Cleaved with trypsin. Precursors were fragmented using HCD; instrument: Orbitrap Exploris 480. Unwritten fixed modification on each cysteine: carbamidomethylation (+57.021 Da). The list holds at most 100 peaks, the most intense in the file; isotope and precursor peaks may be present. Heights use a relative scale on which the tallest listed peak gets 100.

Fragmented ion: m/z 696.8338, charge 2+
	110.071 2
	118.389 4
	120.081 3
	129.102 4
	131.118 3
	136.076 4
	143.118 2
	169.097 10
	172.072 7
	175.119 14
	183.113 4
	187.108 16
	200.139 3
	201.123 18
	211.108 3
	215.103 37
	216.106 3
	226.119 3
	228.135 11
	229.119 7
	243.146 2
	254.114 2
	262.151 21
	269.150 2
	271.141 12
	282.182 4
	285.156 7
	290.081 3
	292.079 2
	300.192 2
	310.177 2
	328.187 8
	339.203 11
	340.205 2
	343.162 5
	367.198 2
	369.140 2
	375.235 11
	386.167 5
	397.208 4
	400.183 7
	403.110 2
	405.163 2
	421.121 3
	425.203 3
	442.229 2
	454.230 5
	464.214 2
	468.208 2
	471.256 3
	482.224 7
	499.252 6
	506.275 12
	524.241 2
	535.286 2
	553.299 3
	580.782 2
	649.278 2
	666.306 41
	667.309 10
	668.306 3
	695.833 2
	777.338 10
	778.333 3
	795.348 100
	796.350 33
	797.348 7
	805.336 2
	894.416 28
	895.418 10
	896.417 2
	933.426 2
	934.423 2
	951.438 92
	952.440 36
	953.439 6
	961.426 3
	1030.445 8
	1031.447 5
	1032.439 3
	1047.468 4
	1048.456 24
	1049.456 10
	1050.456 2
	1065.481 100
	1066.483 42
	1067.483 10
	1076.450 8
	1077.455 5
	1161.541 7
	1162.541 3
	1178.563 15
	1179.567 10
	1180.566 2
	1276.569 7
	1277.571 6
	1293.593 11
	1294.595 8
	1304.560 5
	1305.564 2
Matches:
1) VDINGVECMISR (firm)
Molecular formula: C56H97N17O20S2 | Monoisotopic mass: 1391.6537 Da | Mass error: -0.5 ppm | Backbone bonds with an ion: 11 of 11 | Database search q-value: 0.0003 | Measured neutral mass: 1391.653 Da
Identified fragments: [(172.072, "int(NG)"), (175.119, "y1"), (183.113, "int(IS-H2O)"), (187.108, "a2"), (200.139, "int(IN-CO)"), (201.123, "int(IS)"), (215.103, "b2"), (216.106, "b2 iso1"), (228.135, "int(IN)"), (229.119, "int(DI)"), (262.151, "y2"), (271.141, "int(NGV)"), (285.156, "int(ING)"), (290.081, "int(EC)"), (292.079, "int(CM)"), (300.192, "a3"), (310.177, "b3-H2O"), (328.187, "b3"), (343.162, "int(DIN)"), (375.235, "y3"), (400.183, "int(DING)"), (403.110, "int(ECM-H2O)"), (405.163, "int(CMI)"), (421.121, "int(ECM)"), (425.203, "b4-NH3"), (442.229, "b4"), (471.256, "a5"), (482.224, "b5-NH3"), (499.252, "b5"), (506.275, "y4"), (524.241, "y9-H2O²⁺"), (580.782, "y10-H2O²⁺"), (649.278, "y5-NH3"), (666.306, "y5"), (667.309, "y5 iso1"), (668.306, "y5 iso2"), (777.338, "y6-H2O"), (795.348, "y6"), (796.350, "y6 iso1"), (797.348, "y6 iso2"), (894.416, "y7"), (895.418, "y7 iso1"), (896.417, "y7 iso2"), (933.426, "y8-H2O"), (934.423, "y8-H2O iso1"), (951.438, "y8"), (952.440, "y8 iso1"), (953.439, "y8 iso2"), (1047.468, "y9-H2O"), (1048.456, "y9-NH3"), (1049.456, "y9-NH3 iso1"), (1050.456, "y9-NH3 iso2"), (1065.481, "y9"), (1066.483, "y9 iso1"), (1067.483, "y9 iso2"), (1161.541, "y10-NH3"), (1162.541, "y10-NH3 iso1"), (1178.563, "y10"), (1179.567, "y10 iso1"), (1180.566, "y10 iso2"), (1276.569, "y11-NH3"), (1277.571, "y11-NH3 iso1"), (1293.593, "y11"), (1294.595, "y11 iso1")]